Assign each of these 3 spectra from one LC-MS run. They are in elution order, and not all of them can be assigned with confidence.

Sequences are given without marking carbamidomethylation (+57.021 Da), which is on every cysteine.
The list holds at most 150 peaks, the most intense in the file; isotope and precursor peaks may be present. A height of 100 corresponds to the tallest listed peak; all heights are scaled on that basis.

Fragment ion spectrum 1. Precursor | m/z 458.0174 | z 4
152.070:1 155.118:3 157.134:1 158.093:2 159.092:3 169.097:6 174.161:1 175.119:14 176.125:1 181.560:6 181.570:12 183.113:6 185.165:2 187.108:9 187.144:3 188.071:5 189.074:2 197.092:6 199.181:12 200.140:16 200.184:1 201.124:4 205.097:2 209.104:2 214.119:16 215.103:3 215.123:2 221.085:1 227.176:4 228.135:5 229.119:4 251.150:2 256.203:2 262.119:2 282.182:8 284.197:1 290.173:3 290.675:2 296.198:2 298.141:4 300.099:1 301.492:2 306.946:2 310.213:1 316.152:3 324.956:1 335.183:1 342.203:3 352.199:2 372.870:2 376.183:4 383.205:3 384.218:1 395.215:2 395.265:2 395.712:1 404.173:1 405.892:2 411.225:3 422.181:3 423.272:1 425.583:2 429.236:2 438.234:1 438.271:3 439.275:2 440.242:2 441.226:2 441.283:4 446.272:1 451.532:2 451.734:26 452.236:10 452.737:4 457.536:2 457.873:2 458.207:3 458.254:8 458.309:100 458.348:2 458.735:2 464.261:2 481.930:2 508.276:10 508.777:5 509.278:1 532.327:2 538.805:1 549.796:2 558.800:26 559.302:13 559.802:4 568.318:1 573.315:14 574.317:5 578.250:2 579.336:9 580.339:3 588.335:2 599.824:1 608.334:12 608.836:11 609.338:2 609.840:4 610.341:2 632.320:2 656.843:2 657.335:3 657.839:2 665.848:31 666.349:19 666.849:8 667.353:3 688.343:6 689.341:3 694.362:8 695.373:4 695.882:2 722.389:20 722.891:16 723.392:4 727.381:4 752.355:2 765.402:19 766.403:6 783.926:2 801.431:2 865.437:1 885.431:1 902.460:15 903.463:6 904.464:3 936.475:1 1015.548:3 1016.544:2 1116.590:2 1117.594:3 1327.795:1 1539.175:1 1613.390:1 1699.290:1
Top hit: not identified

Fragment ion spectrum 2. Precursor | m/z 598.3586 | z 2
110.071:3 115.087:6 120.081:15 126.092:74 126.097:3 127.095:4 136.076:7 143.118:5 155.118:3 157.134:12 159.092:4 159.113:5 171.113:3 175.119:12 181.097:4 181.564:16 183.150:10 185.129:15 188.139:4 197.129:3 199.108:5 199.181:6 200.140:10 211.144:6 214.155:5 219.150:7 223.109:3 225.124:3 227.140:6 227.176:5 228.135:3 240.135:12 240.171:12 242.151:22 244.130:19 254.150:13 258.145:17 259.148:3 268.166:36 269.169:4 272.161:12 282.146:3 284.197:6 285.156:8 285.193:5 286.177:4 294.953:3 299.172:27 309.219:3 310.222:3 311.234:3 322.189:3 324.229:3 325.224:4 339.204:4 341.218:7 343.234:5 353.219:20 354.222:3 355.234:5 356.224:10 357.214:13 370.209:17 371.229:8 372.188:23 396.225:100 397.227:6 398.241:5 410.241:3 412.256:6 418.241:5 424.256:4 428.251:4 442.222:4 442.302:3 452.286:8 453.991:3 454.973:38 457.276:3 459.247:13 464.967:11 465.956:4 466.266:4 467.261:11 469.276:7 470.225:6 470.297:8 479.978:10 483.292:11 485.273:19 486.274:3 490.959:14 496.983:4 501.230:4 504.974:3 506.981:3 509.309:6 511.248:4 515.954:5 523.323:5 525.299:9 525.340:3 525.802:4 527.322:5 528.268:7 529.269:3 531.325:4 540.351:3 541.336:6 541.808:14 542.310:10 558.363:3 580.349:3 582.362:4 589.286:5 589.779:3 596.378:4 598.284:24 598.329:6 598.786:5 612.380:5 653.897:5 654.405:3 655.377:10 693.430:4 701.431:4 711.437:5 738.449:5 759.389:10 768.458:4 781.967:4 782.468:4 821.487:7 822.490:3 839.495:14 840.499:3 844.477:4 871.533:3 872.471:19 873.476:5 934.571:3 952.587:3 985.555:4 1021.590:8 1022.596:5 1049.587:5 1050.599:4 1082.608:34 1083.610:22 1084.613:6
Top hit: LLPGAHIYRR
Match confidence: 50%
Fragment matches:
- 175.119: y1
- 872.471: y7
- 485.273: y8^2+
- 1082.608: y9
- 541.808: y9^2+
- 227.176: b2
- 324.229: b3
- 452.286: b5
- 1021.590: b9
- 286.177: b6-H2O^2+
- 199.181: a2
- 110.071: imm. H
- 136.076: imm. Y
- 542.310: y9^2+ isotope
- 873.476: y7 isotope
- 1022.596: b9 isotope
- 1083.610: y9 isotope
- 1084.613: y9 2nd isotope

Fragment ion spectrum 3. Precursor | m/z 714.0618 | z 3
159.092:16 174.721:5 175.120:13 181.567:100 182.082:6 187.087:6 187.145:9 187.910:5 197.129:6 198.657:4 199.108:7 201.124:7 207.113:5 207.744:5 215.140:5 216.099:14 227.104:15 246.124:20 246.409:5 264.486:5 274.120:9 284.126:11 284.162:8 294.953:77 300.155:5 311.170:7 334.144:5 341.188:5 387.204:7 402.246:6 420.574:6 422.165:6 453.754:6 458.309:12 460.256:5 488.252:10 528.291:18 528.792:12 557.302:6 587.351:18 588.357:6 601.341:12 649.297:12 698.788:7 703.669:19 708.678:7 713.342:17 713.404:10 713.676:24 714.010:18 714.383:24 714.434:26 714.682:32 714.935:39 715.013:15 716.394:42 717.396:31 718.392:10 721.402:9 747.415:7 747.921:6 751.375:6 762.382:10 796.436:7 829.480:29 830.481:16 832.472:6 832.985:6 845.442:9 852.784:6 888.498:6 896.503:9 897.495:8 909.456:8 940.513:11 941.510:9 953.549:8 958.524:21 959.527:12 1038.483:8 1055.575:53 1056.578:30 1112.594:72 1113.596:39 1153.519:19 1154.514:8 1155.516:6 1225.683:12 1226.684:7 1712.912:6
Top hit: LTSWIVSQIGPEIEEK(+42.01)IR
Match confidence: 99%
Protein: Nucleoporin NUP145 (NUP145, P49687)
Fragment matches:
- 175.120: y1
- 458.309: y3
- 587.351: y4
- 716.394: y5
- 829.480: y6
- 958.524: y7
- 1055.575: y8
- 528.291: y8^2+
- 1112.594: y9
- 1225.683: y10
- 215.140: b2
- 488.252: b4
- 601.341: b5
- 940.513: y7-H2O
- 197.129: b2-H2O
- 284.162: b3-H2O
- 187.145: a2
- 460.256: a4
- 199.108: internal PE-CO
- 216.099: internal SQ
- 227.104: internal PE
- 246.124: internal SW-CO
- 274.120: internal SW
- 284.126: internal GPE
- 300.155: internal EK(+42.01)
- 387.204: internal SWI
- 159.092: imm. W
- 528.792: y8^2+ isotope
- 588.357: y4 isotope
- 717.396: y5 isotope
- 830.481: y6 isotope
- 941.510: y7-H2O isotope
- 959.527: y7 isotope
- 1056.578: y8 isotope
- 1113.596: y9 isotope
- 1226.684: y10 isotope

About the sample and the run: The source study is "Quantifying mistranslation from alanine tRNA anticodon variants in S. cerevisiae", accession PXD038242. The origin of the sample is Saccharomyces cerevisiae. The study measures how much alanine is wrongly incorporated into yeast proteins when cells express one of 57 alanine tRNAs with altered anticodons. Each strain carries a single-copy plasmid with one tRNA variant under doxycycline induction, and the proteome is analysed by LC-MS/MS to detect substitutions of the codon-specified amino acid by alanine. Sample details: material: cells; medium: medium lacking leucine and uracil. The digesting enzyme was trypsin. Tandem mass spectra were obtained on Orbitrap Eclipse by means of HCD fragmentation.